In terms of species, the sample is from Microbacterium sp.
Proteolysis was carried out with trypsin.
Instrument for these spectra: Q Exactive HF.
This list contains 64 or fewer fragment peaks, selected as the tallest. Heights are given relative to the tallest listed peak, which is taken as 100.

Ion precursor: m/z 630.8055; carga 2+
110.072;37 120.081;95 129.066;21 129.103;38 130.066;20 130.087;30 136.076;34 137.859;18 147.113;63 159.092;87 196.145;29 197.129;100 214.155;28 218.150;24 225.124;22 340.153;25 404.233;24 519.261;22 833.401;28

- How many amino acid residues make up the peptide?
  The peptide is 10 residues long.

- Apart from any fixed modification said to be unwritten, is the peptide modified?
  The answer is no.

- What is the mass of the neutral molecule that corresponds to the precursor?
  1259.596 Da, which is the difference m/z − 1.00728 multiplied by 2.

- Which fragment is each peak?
  147.113 y_1
218.150 y_2
404.233 y_3
519.261 y_4
833.401 y_6
129.103 y_1-18
130.087 y_1-17
225.124 b_2-17
340.153 b_3-17
214.155 a_2
159.092 imm(W)

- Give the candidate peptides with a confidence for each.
  1) QLDAWQDWAK: 99%

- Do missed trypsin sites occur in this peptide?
  No, none.

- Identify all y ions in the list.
  y1, y2, y3, y4 and y6.